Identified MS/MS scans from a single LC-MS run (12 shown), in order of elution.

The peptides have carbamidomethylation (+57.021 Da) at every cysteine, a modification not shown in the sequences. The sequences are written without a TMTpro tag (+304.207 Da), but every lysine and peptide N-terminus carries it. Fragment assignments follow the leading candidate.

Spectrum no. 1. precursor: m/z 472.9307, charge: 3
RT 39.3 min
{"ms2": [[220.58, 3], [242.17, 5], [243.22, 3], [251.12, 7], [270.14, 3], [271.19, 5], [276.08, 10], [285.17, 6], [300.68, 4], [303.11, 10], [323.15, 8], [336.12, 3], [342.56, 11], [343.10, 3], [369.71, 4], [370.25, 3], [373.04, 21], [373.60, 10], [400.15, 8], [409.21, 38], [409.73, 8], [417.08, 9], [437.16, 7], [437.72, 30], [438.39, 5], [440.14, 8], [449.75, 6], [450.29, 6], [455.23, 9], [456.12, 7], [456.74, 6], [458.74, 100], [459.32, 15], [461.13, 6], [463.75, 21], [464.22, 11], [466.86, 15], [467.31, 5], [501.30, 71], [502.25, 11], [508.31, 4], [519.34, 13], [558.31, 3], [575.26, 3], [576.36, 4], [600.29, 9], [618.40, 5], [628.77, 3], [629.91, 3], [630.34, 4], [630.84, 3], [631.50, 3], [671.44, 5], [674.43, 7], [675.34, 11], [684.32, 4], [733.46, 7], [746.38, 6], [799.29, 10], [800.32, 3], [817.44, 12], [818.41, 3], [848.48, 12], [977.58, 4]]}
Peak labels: {"251.12": "y4^2", "285.17": "y2-H2O", "300.68": "y5^2", "303.11": "y2", "336.12": "y6^2", "373.60": "b5^2", "400.15": "y8^2 or b6-H2O^2", "409.21": "b6^2", "458.74": "b7^2", "466.86": "precursor-H2O^3", "501.30": "y4", "502.25": "y4 M+1", "600.29": "y5", "618.40": "b3", "671.44": "y6", "675.34": "b4", "746.38": "b5", "799.29": "y8", "800.32": "y8 M+1", "817.44": "b6", "818.41": "b6 M+1"}
Best match: SEPGAAVPTQR
How sure: 99%

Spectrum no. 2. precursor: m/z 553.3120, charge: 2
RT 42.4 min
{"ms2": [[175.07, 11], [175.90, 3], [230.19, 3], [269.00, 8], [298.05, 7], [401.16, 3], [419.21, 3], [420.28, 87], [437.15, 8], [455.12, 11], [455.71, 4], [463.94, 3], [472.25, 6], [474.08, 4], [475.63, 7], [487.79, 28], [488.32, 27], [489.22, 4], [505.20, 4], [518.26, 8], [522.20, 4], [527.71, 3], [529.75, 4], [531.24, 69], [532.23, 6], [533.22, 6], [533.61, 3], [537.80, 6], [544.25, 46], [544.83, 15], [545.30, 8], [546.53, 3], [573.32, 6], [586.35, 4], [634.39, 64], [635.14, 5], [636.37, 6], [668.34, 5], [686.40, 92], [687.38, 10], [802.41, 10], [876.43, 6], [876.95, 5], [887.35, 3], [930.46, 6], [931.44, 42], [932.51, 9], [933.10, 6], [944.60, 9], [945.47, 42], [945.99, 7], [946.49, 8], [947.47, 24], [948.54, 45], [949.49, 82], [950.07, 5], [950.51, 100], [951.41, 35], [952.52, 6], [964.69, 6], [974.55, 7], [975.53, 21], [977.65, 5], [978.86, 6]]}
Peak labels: {"175.07": "y1", "420.28": "b1", "455.12": "y4-NH3", "472.25": "y4", "544.25": "precursor-H2O^2", "573.32": "y5", "634.39": "b3", "668.34": "y6-H2O", "686.40": "y6", "687.38": "y6 M+1", "802.41": "b5", "931.44": "b6", "932.51": "b6 M+1"}
Best match: DLTPAER
How sure: 95%

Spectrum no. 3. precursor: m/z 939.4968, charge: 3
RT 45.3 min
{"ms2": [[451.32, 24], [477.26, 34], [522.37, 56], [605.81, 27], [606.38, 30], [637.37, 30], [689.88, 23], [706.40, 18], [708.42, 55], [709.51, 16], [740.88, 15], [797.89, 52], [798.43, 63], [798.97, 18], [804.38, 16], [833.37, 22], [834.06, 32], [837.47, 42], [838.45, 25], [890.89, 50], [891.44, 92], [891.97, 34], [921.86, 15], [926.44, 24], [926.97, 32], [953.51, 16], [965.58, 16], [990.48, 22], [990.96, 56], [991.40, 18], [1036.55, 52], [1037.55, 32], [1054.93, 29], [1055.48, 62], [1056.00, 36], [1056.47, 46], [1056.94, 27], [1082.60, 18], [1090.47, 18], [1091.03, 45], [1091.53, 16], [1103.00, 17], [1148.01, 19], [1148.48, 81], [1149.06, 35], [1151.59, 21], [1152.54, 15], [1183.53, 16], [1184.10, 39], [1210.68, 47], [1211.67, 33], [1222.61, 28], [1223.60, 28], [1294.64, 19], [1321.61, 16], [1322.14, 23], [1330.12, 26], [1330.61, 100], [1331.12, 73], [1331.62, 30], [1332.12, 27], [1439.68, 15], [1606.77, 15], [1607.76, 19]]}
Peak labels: {"451.32": "y1", "477.26": "b3^2", "522.37": "y2", "605.81": "b5^2", "637.37": "y3", "689.88": "b7^2", "708.42": "y4", "740.88": "b8^2", "798.43": "b9^2", "804.38": "y13^2", "833.37": "b10^2", "837.47": "y5", "838.45": "y5 M+1", "891.44": "b11^2", "926.97": "b12^2", "953.51": "b3", "965.58": "y6", "990.96": "b13^2", "1036.55": "y7", "1037.55": "y7 M+1", "1055.48": "b14^2", "1082.60": "b4", "1091.03": "b15^2", "1148.48": "b16^2", "1151.59": "y8", "1152.54": "y8 M+1", "1183.53": "b17^2", "1210.68": "b5", "1211.67": "b5 M+1", "1222.61": "y9", "1606.77": "y13", "1607.76": "y13 M+1"}
Best match: KTDEQPATDADAQEADAK
How sure: 99%

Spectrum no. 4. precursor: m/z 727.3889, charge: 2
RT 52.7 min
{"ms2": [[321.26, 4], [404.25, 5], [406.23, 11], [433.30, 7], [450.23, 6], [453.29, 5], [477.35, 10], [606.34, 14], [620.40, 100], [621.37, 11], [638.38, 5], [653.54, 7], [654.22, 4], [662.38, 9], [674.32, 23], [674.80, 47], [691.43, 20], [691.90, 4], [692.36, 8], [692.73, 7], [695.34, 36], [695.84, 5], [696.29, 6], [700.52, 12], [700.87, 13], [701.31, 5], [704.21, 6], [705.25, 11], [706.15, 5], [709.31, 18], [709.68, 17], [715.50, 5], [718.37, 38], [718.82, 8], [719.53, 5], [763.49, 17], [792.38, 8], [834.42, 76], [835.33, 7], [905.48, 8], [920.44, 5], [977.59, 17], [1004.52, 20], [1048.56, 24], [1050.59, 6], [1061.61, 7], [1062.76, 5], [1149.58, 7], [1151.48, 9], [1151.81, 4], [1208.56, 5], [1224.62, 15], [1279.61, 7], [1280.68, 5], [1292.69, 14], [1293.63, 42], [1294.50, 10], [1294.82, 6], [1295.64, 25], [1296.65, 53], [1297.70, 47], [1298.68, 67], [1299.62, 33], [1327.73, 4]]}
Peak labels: {"406.23": "b1", "433.30": "y4-NH3", "450.23": "y4", "477.35": "b2", "620.40": "y6", "621.37": "y6 M+1", "662.38": "b4", "691.43": "a5", "718.37": "precursor-H2O^2", "792.38": "y8", "834.42": "b6", "835.33": "b6 M+1", "905.48": "b7", "920.44": "y9", "977.59": "y10", "1004.52": "b8", "1048.56": "y11", "1208.56": "b10", "1279.61": "b11", "1280.68": "b11 M+1"}
Best match: TAGQGDAVFGAR
How sure: 99%

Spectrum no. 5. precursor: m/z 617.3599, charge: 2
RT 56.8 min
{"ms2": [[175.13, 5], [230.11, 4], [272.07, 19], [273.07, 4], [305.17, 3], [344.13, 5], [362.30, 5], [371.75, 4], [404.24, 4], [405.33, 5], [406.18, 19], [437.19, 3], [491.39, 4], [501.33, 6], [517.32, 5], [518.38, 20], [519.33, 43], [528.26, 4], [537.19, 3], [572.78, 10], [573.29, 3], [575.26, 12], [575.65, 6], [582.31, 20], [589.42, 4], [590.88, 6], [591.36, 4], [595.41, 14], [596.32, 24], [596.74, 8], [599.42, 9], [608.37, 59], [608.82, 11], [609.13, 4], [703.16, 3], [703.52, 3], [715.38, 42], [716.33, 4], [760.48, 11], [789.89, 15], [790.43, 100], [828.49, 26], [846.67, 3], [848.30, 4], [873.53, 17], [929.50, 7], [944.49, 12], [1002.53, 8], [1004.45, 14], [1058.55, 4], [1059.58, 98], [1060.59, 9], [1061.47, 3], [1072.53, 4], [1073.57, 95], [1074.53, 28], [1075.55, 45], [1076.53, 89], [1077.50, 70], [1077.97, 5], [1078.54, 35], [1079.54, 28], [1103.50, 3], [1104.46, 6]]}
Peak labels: {"175.13": "y1", "272.07": "y2-H2O", "344.13": "y3-NH3", "406.18": "b1", "491.39": "a2", "501.33": "b2-H2O", "519.33": "b2", "608.37": "precursor-H2O^2", "703.52": "b4", "715.38": "y7", "716.33": "y7 M+1", "760.48": "b5", "828.49": "y8", "873.53": "b6", "944.49": "b7", "1059.58": "b8", "1060.59": "b8 M+1"}
Best match: TLPSGLADR
How sure: 99%

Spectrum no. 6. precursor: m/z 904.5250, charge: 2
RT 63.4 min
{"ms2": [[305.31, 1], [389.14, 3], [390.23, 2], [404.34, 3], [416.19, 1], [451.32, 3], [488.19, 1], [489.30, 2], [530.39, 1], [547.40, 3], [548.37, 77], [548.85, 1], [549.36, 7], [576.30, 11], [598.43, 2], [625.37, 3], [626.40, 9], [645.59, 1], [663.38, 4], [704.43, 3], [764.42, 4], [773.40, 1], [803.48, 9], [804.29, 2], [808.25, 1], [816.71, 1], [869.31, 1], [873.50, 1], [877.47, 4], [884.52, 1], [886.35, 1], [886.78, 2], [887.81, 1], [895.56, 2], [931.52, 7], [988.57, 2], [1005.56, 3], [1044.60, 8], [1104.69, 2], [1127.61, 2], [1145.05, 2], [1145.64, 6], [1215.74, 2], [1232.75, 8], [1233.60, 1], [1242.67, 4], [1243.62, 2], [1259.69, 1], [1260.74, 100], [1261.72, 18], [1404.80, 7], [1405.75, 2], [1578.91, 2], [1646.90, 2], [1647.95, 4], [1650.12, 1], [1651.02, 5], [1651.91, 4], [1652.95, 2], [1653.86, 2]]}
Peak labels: {"404.34": "b1", "451.32": "y1", "530.39": "y2-H2O", "548.37": "y2 or a3", "576.30": "b3", "663.38": "y3", "704.43": "b4", "764.42": "y4", "803.48": "b5", "804.29": "b5 M+1", "877.47": "y5", "931.52": "b6", "988.57": "y6-NH3", "1005.56": "y6", "1044.60": "b7", "1104.69": "y7", "1127.61": "b8-H2O", "1145.64": "b8", "1215.74": "y8-NH3", "1232.75": "y8", "1233.60": "y8 M+1", "1242.67": "b9-H2O", "1260.74": "b9", "1261.72": "b9 M+1", "1404.80": "y10", "1405.75": "y10 M+1"}
Best match: VGDQVQLTDPK
How sure: 99%

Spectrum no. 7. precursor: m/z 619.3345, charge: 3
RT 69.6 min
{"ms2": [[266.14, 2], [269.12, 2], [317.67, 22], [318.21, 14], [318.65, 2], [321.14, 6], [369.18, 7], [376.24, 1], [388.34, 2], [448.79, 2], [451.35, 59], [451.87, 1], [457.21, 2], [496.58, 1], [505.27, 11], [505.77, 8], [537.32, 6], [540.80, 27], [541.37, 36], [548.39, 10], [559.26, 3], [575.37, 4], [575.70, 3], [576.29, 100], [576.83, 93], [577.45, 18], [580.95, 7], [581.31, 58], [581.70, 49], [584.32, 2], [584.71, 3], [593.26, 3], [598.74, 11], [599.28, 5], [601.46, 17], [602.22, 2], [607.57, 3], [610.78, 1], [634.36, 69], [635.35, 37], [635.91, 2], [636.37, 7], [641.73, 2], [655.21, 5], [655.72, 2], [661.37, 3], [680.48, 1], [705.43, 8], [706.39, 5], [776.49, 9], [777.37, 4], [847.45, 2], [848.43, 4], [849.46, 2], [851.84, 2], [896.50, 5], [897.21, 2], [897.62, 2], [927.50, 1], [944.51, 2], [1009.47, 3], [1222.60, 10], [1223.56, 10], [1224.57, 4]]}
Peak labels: {"269.12": "y5^2", "317.67": "y6^2", "369.18": "y3", "505.27": "b6^2", "537.32": "y5", "540.80": "b7^2", "576.29": "b8^2", "634.36": "y6", "635.35": "y6 M+1", "705.43": "y7", "706.39": "y7 M+1", "776.49": "y8", "777.37": "y8 M+1", "847.45": "y9", "896.50": "b5", "1009.47": "b6", "1222.60": "b9", "1223.56": "b9 M+1"}
Best match: EEFDAIAAAPPAPPR
How sure: 90%

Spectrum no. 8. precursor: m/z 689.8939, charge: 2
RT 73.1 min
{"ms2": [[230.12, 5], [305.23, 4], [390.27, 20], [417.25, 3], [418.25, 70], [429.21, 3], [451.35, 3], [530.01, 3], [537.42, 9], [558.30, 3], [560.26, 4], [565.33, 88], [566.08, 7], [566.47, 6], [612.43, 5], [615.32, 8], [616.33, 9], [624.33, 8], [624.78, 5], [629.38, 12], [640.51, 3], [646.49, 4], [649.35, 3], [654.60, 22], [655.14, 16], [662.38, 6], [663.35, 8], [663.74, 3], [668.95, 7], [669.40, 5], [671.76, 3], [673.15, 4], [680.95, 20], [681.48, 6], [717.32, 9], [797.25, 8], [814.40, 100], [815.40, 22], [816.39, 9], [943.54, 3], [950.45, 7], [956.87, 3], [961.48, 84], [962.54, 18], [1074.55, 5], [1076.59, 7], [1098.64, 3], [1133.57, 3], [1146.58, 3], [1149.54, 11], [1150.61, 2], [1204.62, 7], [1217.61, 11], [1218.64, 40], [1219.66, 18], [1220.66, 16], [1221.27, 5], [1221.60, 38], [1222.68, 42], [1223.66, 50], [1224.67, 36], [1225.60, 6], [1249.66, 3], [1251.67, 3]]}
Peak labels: {"390.27": "a1", "418.25": "b1", "537.42": "a2", "565.33": "b2", "662.38": "b3", "680.95": "precursor-H2O^2", "717.32": "y7", "814.40": "y8", "815.40": "y8 M+1", "961.48": "y9", "962.54": "y9 M+1", "1076.59": "b7", "1133.57": "b8", "1204.62": "b9"}
Best match: LFPPGPYGAR
How sure: 99%

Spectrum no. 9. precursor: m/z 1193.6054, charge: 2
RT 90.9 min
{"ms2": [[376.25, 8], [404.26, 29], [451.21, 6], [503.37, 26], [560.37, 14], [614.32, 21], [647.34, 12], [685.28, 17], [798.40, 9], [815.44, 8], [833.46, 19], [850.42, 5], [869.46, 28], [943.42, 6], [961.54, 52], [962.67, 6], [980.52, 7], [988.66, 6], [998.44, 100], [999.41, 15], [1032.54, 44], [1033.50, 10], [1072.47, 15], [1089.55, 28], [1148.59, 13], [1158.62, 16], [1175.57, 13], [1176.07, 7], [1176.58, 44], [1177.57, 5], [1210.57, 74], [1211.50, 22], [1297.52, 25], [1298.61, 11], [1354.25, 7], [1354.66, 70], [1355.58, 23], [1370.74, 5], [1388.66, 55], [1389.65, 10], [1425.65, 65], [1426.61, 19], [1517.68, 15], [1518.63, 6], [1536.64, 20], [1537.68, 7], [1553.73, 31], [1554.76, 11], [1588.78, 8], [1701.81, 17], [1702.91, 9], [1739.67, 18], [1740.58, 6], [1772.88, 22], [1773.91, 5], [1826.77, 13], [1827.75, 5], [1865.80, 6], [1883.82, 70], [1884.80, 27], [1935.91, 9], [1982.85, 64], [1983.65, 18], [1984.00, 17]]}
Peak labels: {"376.25": "a1", "404.26": "b1", "451.21": "y3", "503.37": "b2", "560.37": "b3", "614.32": "y4", "647.34": "b4", "685.28": "y5", "798.40": "y6", "815.44": "b5-H2O", "833.46": "b5", "869.46": "y7", "943.42": "b6-H2O", "961.54": "b6", "962.67": "b6 M+1", "980.52": "y8-H2O", "998.44": "y8", "999.41": "y8 M+1", "1032.54": "b7", "1033.50": "b7 M+1", "1072.47": "b8-NH3", "1089.55": "b8", "1148.59": "a9", "1158.62": "b9-H2O", "1176.58": "b9", "1177.57": "b9 M+1", "1210.57": "y10", "1211.50": "y10 M+1", "1297.52": "y11", "1298.61": "y11 M+1", "1354.66": "y12", "1355.58": "y12 M+1", "1370.74": "b11-H2O", "1388.66": "b11", "1389.65": "b11 M+1", "1425.65": "y13", "1426.61": "y13 M+1", "1517.68": "b12", "1518.63": "b12 M+1", "1536.64": "y14-NH3", "1537.68": "y14-NH3 M+1", "1553.73": "y14", "1554.76": "y14 M+1", "1588.78": "b13", "1701.81": "b14", "1702.91": "b14 M+1", "1739.67": "y15", "1740.58": "y15 M+1", "1772.88": "b15", "1773.91": "b15 M+1", "1826.77": "y16", "1827.75": "y16 M+1", "1865.80": "y17-H2O", "1883.82": "y17", "1884.80": "y17 M+1", "1935.91": "b16", "1982.85": "y18", "1983.65": "y18 M+1"}
Best match: VVGSWQAGSPDEALAYFER
How sure: 99%

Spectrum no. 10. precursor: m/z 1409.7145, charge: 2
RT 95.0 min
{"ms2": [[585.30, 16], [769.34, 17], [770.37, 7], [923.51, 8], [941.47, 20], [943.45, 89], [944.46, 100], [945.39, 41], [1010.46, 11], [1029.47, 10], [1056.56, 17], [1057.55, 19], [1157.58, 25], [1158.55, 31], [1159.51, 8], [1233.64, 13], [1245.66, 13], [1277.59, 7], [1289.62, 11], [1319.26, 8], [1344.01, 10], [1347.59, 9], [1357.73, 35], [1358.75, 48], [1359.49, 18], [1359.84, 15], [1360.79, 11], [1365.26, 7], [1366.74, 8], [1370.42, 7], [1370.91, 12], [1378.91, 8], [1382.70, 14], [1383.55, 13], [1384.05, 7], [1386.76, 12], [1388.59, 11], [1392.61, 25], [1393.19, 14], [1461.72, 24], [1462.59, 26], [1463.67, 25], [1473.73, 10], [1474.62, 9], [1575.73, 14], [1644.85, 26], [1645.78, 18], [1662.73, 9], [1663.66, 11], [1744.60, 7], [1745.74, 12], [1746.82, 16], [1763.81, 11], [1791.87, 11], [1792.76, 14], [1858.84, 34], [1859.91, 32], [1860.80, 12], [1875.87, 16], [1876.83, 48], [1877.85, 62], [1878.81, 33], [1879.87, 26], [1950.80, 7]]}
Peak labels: {"585.30": "y5", "769.34": "b4", "770.37": "b4 M+1", "923.51": "b6-H2O", "941.47": "b6", "943.45": "y8", "1010.46": "b7-H2O", "1056.56": "y9", "1157.58": "y10 or b8-H2O", "1357.73": "y12", "1461.72": "b11", "1462.59": "b11 M+1", "1745.74": "b14-NH3", "1746.82": "b14-NH3 M+1", "1858.84": "b15-NH3", "1859.91": "b15-NH3 M+1", "1875.87": "b15", "1877.85": "y17", "1878.81": "y17 M+1"}
Best match: FTSETASFGNDLSTLPNFPAEIR
How sure: 90%

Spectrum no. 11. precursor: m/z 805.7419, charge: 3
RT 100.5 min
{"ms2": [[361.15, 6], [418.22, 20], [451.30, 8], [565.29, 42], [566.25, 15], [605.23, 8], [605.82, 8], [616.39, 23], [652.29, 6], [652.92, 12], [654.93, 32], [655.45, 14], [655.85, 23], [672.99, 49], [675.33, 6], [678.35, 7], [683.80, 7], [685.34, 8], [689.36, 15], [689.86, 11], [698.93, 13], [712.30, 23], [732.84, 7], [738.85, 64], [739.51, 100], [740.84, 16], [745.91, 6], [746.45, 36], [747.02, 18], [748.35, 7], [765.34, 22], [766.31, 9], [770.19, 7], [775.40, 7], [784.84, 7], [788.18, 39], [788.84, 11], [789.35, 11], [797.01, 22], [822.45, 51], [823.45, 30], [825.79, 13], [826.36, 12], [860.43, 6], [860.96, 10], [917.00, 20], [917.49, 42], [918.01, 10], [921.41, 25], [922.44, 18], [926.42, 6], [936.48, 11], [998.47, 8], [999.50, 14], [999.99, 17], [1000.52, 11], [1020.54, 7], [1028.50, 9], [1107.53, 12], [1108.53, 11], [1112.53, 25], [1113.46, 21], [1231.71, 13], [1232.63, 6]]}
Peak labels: {"361.15": "y3", "418.22": "y4", "565.29": "y5", "566.25": "y5 M+1", "652.29": "y13^2", "654.93": "b10^2", "678.35": "y6", "689.36": "b11-H2O^2", "738.85": "b12-H2O^2", "765.34": "y7", "766.31": "y7 M+1", "822.45": "y8", "823.45": "y8 M+1", "825.79": "b14^2", "860.43": "b15-H2O^2", "917.00": "b16-H2O^2", "921.41": "y9", "922.44": "y9 M+1", "998.47": "b7", "999.99": "b17^2", "1020.54": "y10", "1028.50": "b18^2", "1107.53": "y11", "1112.53": "b8", "1113.46": "b8 M+1"}
Best match: EAAGSDYNPVSVVGSLFGGER
How sure: 99%

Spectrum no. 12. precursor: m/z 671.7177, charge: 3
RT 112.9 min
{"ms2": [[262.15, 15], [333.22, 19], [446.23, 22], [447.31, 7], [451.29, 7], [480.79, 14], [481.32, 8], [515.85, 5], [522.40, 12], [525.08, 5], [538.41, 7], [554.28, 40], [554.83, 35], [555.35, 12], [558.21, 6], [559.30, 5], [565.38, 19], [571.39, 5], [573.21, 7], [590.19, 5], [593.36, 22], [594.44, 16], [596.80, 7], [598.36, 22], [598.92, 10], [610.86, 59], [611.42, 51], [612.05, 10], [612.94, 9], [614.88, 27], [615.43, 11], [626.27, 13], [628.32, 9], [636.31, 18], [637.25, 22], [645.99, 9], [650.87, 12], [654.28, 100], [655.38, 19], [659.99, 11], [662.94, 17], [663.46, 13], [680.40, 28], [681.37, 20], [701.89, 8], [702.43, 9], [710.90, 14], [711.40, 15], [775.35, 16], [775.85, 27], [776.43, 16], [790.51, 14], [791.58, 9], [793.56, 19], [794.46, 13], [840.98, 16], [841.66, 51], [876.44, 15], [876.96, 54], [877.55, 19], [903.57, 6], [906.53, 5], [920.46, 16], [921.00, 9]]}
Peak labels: {"262.15": "y2", "333.22": "y3", "446.23": "y4", "447.31": "y4 M+1", "554.28": "b8^2", "593.36": "y5", "610.86": "b9^2", "680.40": "y6", "701.89": "b11-H2O^2", "711.40": "b11^2", "790.51": "b5", "791.58": "b5 M+1", "793.56": "y7", "840.98": "b13^2", "876.96": "b14^2", "903.57": "b6", "906.53": "y8"}
Best match: VTGVELGM(+15.99)LLSFLASR
How sure: 90%

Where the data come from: Material from Streptomyces formicae was analysed. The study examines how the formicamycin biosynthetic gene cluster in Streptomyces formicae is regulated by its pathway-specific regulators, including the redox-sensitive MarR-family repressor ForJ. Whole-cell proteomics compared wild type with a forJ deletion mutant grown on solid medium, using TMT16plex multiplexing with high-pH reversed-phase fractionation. Sample conditions: material: whole-cell biomass; medium: SFM agar; time: 5 days growth. The peptides come from proteins digested with trypsin. MS2 spectra: CID, acquired on Orbitrap Eclipse. The fragment scans are low resolution (about ±0.5 m/z).